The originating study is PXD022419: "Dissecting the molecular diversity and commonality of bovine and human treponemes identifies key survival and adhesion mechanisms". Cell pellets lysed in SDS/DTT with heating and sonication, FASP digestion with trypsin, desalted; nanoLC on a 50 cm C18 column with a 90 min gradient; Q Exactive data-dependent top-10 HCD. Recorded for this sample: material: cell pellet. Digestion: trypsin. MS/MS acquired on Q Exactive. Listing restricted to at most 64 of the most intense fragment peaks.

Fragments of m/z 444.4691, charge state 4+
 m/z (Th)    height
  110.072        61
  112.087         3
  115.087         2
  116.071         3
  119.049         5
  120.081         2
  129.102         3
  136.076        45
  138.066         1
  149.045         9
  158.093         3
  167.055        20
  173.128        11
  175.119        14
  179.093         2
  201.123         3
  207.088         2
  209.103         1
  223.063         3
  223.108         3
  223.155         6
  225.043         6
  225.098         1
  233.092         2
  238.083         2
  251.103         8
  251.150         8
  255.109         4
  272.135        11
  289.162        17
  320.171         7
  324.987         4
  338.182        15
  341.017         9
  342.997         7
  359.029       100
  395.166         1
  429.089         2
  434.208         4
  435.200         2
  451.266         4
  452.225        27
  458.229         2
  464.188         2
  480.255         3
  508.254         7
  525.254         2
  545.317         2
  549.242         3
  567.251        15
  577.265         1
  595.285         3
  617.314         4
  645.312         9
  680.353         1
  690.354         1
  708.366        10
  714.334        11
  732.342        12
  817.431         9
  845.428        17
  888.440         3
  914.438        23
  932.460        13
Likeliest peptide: SLHIEGAHSYIDYNR
Assignment confidence: 99%
Next best: none close
Modifications: none; Molecular formula: C78H115N23O25; Calculated mass: 1773.8434 Da; Error: +2.2 ppm; Explained intensity: 54%; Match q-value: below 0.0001; Source protein: Aspartyl/glutamyl-tRNA(Asn/Gln) amidotransferase subunit B (gatB, A0A0B7GYJ2); Protein positions: 142-156; Observed mass: 1773.847 Da
Marked peaks: imm(H) (110.072), imm(Y) (136.076), y3 (452.225), b8 (845.428), y2 (289.162), y4 (567.251), b3 (338.182), y1 (175.119), b9 (932.460), y2-NH3 (272.135), a2 (173.128), b7 (708.366), a8 (817.431), int. SY (251.103), int. LH (251.150), b3-H2O (320.171), int. LH-CO (223.155), b4 (451.266), y1-NH3 (158.093), imm(R-NH3) (112.087), int. SY-CO (223.108), b2 (201.123), y4-H2O (549.242), int. SY-H2O (233.092), y3-NH3 (435.200), int. HS-H2O (207.088), int. AH (209.103), int. HS (225.098), b7-H2O (690.354), int. EGAH (395.166)